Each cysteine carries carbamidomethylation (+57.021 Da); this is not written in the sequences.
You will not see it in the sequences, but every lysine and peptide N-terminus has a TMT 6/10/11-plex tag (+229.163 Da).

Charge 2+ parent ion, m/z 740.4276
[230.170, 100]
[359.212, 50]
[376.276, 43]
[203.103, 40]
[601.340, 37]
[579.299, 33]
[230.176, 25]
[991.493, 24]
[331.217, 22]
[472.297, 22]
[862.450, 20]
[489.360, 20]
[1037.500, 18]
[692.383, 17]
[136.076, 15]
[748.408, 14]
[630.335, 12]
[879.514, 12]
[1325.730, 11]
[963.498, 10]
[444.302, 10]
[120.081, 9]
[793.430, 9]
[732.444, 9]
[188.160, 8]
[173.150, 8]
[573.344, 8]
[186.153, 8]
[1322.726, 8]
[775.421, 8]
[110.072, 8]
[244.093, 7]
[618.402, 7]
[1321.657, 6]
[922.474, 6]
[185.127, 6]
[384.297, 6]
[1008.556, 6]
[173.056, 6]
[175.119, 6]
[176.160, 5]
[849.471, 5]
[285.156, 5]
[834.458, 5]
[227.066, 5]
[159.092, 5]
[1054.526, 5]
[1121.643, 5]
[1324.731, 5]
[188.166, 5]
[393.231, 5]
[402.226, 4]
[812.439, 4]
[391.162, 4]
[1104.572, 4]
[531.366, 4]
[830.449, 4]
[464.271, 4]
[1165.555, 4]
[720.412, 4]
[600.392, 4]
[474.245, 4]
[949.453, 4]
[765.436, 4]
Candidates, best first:
1. ELEFNEIK (prob. 99%)
Modified residues: only the fixed ones
Theoretical neutral mass: 1478.8386 Da
Precursor mass error: +1.4 ppm
Share of listed intensity explained: 57%
Backbone bonds with an ion: 7 of 7
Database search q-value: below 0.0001
From protein: DDB1- and CUL4-associated factor 11 (DCAF11, Q8TEB1)
Measured neutral mass: 1478.841 Da
Residues whose order the peaks leave open: none
Peak assignments:
- 376.276: y1
- 489.360: y2
- 618.402: y3
- 732.444: y4
- 879.514: y5
- 1008.556: y6
- 1121.643: y7
- 359.212: b1
- 472.297: b2
- 601.340: b3
- 748.408: b4
- 862.450: b5
- 991.493: b6
- 1104.572: b7
- 600.392: y3-H2O
- 331.217: a1
- 444.302: a2
- 573.344: a3
- 720.412: a4
- 834.458: a5
- 963.498: a6
- 244.093: int(NE)
- 391.162: int(EFN)
- 120.081: immonium F
- 230.170: intact tag

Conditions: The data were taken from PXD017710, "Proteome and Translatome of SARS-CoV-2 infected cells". Biological source: Homo sapiens. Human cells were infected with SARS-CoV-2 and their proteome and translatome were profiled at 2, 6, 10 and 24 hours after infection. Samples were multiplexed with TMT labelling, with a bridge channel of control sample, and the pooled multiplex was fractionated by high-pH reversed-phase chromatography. Sample details: run type: fraction series; material: cells; fraction: 3. The protein sample was treated with trypsin for digestion. Instrument and fragmentation method: Q Exactive HF, HCD.